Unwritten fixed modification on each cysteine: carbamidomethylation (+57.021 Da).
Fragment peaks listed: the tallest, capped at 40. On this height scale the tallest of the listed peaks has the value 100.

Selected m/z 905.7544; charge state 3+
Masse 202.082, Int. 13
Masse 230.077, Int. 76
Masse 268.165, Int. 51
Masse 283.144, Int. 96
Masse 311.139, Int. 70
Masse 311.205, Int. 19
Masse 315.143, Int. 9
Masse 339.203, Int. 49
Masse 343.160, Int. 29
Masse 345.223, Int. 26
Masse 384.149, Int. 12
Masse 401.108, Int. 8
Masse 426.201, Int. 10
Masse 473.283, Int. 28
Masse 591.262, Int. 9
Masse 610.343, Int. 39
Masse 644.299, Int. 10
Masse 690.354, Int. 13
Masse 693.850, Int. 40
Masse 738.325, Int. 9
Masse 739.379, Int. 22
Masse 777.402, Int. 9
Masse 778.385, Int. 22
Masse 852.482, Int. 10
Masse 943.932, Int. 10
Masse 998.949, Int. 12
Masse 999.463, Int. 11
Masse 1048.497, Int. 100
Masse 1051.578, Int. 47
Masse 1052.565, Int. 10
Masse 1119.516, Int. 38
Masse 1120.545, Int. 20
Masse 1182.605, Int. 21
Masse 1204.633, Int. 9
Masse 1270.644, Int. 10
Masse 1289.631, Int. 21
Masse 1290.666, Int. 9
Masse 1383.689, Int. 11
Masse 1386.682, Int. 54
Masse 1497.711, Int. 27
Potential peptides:
1) NDITAWQECVNNSMAQLEHQAVR picked at isotope +1: probable
Modified residues: only the fixed ones; Chemical formula: C112H176N36O39S2; Calculated monoisotopic mass: 2713.2337 Da; Intensity explained: 34%; Source protein: Pre-mRNA-splicing factor SPF27 (BCAS2, O75934); Neutral mass: 2714.241 Da (M+1 peak)
Fragment ions: y3 = 345.223, y4 = 473.283, y5 = 610.343, y6 = 739.379, y7 = 852.482, y9 = 1051.578, y10 = 1182.605, y12 = 1383.689, y13 = 1497.711, b2 = 230.077, b3 = 343.160, y17-NH3(2+) = 998.949, b4-H2O = 426.201, a2 = 202.082

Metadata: In terms of species, the sample is from Homo sapiens. Sample details: material: colon mucosa biopsy; clinical group: rheumatoid arthritis, gastrointestinal healthy; method: label-free LC-MS/MS, Q Exactive Plus, positive DDA. The protease here was trypsin. Acquired with HCD fragmentation.